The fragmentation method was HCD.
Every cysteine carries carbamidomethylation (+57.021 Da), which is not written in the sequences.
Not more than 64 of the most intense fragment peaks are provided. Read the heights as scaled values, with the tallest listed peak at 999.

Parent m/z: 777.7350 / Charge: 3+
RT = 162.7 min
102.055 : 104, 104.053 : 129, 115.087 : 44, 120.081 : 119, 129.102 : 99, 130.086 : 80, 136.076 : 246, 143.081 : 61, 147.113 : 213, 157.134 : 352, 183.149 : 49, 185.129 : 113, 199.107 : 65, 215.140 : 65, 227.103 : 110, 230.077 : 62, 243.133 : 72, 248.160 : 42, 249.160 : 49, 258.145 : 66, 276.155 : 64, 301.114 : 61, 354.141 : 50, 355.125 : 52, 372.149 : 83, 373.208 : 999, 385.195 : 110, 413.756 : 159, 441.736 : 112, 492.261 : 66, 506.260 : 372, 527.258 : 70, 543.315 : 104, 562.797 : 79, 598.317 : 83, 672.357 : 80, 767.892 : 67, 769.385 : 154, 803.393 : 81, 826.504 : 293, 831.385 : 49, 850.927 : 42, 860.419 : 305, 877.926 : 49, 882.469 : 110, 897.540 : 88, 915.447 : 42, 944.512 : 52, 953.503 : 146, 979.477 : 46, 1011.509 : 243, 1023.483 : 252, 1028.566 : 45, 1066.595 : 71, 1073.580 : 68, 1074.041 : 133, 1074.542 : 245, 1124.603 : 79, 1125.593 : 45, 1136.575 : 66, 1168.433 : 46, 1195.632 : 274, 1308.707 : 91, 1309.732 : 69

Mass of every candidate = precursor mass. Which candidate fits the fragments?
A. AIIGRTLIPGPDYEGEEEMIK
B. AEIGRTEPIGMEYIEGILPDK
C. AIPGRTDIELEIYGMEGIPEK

C, i.e. AIPGRTDIELEIYGMEGIPEK. Count of matched b and y ions: 4 for A, 1 for B and 16 for C.

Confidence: 99%
Labelled peaks:
| m/z | ion |
|---|---|
| 147.113 | y1 |
| 276.155 | y2 |
| 373.208 | y3 |
| 543.315 | y5 |
| 672.357 | y6 |
| 803.393 | y7 |
| 860.419 | y8 |
| 1023.483 | y9 |
| 1136.575 | y10 |
| 1074.041 | y19^2+ |
| 185.129 | b2 |
| 953.503 | b9 |
| 1066.595 | b10 |
| 1195.632 | b11 |
| 598.317 | b11^2+ |
| 1308.707 | b12 |
| 129.102 | y1-H2O |
| 130.086 | y1-NH3 |
| 258.145 | y2-H2O |
| 157.134 | a2 |
| 199.107 | internal PE-CO |
| 215.140 | internal IE-CO |
| 227.103 | internal PE |
| 243.133 | internal IE |
| 527.258 | internal PGRTD |
| 102.055 | immonium E |
| 104.053 | immonium M |
| 136.076 | immonium Y |
| 1074.542 | y19^2+ isotope |